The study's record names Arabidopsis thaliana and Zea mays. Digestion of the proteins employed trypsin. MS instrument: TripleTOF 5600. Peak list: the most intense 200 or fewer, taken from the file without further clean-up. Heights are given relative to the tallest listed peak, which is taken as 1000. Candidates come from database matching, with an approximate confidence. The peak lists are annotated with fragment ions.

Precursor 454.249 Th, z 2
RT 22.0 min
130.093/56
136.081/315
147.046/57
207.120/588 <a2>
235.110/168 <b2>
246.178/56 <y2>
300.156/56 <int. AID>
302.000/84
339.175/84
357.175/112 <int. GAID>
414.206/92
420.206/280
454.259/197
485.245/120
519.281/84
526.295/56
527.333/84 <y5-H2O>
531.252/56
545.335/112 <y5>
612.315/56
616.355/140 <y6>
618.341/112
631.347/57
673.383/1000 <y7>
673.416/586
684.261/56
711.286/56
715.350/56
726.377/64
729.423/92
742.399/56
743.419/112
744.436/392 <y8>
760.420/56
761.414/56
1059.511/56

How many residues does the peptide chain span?
Residue count: 9.

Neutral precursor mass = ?
The expression (m/z − 1.00728) × 2 evaluates to 906.483 Da.

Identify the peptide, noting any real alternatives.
{"YAGAIDAVK": "high"}

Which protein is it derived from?
Mitochondrial carnitine/acylcarnitine carrier-like protein (Zm00014a_037067, A0A8J8YBS2, Zea mays), residues 46 to 54.

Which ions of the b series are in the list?
b2.